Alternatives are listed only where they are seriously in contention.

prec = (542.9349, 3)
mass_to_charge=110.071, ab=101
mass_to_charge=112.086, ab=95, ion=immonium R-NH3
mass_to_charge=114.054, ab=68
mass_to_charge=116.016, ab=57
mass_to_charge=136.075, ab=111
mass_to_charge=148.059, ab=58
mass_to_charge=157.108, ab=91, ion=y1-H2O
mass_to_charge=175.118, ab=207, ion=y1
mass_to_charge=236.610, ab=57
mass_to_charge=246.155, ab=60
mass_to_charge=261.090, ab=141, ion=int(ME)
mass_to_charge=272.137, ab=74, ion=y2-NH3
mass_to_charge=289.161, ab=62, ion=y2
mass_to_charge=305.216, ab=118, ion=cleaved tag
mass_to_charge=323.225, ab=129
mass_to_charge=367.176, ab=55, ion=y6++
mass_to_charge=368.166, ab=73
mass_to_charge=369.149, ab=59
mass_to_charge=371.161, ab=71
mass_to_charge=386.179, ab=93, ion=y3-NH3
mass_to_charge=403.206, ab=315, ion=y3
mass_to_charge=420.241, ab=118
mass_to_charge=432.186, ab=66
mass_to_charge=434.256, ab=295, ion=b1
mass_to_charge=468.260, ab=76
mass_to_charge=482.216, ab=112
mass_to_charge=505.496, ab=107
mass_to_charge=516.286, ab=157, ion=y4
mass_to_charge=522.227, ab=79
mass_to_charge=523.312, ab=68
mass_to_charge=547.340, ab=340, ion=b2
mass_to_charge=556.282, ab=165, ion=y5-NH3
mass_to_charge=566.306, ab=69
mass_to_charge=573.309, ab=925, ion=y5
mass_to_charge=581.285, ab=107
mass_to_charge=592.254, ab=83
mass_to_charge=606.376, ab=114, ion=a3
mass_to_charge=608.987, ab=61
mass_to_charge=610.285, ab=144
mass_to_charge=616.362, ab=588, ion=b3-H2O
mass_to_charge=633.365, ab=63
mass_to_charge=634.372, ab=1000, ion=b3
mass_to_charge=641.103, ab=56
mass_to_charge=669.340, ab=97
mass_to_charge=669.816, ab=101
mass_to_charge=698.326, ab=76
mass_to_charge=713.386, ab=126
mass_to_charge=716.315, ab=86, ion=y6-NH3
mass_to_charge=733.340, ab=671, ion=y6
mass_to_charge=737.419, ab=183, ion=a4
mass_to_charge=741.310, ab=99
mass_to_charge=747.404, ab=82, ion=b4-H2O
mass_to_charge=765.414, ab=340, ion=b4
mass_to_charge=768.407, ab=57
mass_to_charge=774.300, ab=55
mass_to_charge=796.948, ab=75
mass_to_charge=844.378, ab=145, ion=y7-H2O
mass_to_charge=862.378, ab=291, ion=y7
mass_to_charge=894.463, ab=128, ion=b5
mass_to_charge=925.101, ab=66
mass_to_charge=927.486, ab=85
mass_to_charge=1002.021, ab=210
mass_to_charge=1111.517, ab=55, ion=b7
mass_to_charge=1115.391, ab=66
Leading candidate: [TMTpro]-ELSMEC[Carbamidomethyl]GLNNR
Reliability: very high
PTMs: a TMTpro tag on the N-terminus and carbamidomethylation on C6
Formula: C59[13C]7H112N18[15N]2O23S2
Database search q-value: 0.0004
Source protein: Tuberin (TSC2, P49815)
Position in protein: 47-57
Taxon: Homo sapiens
Neutral mass: 1625.783 Da

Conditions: Biological source: Homo sapiens. Sample details: run type: fraction series; material: spinal cord tissue; extract: high-pH reversed-phase peptide fraction; fraction: 57. Proteins were digested with trypsin. Spectra were acquired by HCD fragmentation; the instrument was Orbitrap Astral.